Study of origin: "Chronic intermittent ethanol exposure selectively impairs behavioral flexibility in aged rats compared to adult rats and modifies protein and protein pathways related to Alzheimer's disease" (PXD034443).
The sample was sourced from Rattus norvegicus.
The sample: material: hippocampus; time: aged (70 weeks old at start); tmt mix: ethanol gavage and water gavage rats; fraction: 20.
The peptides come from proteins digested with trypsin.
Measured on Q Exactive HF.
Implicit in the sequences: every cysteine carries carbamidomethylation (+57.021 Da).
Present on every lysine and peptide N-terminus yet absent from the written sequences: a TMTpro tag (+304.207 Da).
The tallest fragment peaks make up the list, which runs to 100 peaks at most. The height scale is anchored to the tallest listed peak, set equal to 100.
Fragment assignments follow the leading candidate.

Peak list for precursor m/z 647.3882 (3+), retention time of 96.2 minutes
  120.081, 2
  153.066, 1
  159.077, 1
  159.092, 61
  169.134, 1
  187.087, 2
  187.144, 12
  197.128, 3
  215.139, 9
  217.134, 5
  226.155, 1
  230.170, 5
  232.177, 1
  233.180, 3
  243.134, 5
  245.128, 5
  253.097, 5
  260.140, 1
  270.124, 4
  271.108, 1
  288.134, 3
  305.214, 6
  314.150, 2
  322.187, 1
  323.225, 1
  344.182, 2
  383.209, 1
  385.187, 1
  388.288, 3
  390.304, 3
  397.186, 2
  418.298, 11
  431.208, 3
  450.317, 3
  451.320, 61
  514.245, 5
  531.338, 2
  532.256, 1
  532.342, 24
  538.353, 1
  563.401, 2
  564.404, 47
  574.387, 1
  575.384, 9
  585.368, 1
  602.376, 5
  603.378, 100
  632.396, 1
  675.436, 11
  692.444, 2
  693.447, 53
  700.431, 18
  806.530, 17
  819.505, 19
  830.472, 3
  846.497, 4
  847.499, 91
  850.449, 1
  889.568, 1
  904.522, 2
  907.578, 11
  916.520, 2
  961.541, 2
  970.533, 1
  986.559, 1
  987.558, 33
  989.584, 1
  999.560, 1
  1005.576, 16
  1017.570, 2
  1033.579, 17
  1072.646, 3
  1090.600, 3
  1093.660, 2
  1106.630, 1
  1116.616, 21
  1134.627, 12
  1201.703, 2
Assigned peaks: 120.081: immonium F | 159.092: immonium W | 187.144: internal-TI-CO | 197.128: internal-TI-H2O | 215.139: internal-TI | 217.134: internal-PF-CO | 243.134: internal-IE | 245.128: internal-PF | 260.140: internal-WT-CO | 270.124: internal-WT-H2O | 288.134: internal-WT | 305.214: tag ion | 344.182: internal-TIE | 390.304: a1 | 418.298: b1 | 431.208: internal-PFW | 451.320: y1 | 532.256: internal-PFWT | 532.342: b2 | 564.404: y2 | 575.384: a3 | 585.368: b3-H2O | 603.378: b3 | 675.436: y3-H2O | 693.447: y3 | 700.431: b4 | 806.530: y4 | 819.505: a5 | 830.472: b5-NH3 | 847.499: b5 | 889.568: y5-H2O | 907.578: y5 | 1033.579: b6 | 1093.660: y6 | 1106.630: a7 | 1116.616: b7-H2O | 1134.627: b7
Sequence: LNAPFWTIELK
Probability: 0.99
Runners-up: none
PTMs: only the fixed ones | Chemical formula: C81[13C]14H148N16[15N]4O22 | Matched intensity: 83% | Stretches of unproven order: none